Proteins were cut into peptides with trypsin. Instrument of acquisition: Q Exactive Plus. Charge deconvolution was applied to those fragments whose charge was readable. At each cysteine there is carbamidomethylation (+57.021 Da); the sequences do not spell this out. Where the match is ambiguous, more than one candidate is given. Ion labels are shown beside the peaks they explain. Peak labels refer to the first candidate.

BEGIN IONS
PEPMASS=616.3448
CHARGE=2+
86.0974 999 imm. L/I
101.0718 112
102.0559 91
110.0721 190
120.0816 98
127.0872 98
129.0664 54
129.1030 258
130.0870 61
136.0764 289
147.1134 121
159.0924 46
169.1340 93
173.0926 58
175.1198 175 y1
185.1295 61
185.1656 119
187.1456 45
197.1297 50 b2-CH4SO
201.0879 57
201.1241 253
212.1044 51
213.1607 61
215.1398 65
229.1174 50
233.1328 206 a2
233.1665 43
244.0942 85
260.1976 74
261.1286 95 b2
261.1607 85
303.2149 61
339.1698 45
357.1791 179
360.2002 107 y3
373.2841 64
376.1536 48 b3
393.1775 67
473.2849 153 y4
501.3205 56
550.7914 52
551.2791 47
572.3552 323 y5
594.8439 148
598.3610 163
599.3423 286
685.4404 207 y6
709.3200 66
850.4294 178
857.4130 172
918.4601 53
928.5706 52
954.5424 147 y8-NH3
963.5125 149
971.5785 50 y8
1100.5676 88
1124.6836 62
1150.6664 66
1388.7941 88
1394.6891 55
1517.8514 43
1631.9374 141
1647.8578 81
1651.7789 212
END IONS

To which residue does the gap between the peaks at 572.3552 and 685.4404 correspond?
The residue matching the gap of 113.0852 is leucine or isoleucine (L/I), residue mass 113.0841.

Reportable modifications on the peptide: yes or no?
Yes; oxidation on M1 and carbamylation on K4.

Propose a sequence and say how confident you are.
M[Oxidation]LDK[Carbamyl]IVIANR 90%